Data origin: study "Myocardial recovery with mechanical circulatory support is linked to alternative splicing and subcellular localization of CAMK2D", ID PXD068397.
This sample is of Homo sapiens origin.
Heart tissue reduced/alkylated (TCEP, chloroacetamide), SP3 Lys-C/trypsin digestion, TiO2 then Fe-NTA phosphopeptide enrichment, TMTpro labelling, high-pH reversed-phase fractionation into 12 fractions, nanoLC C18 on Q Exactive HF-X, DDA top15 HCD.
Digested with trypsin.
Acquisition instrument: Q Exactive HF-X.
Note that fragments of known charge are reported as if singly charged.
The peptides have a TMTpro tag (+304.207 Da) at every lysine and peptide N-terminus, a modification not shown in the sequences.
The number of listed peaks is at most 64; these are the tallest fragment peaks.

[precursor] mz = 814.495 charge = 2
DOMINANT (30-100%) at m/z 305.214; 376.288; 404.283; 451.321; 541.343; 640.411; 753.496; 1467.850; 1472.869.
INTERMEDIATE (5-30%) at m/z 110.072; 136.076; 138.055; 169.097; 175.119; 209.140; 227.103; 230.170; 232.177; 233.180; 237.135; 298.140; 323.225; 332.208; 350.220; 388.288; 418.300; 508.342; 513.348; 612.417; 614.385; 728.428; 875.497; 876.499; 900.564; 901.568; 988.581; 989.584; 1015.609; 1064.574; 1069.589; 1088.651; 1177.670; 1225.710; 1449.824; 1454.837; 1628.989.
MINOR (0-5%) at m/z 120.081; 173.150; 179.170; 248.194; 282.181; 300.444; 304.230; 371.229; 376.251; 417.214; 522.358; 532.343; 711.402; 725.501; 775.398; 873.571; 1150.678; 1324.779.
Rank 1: VHVIFNYK [high]
Modifications: only the fixed ones
Bonds covered: 7 of 7
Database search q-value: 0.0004
Protein match: Calreticulin (CALR, P27797)
Species: Homo sapiens
Assignments: 451.321 y1 | 614.385 y2 | 728.428 y3 | 875.497 y4 | 988.581 y5 | 404.283 b1 | 541.343 b2 | 640.411 b3 | 753.496 b4 | 900.564 b5 | 1177.670 b7 | 711.402 y3-NH3 | 376.288 a1 | 513.348 a2 | 612.417 a3 | 725.501 a4 | 209.140 int. HV-CO | 237.135 int. HV | 350.220 int. HVI | 110.072 immonium H | 120.081 immonium F | 136.076 immonium Y | 305.214 intact tag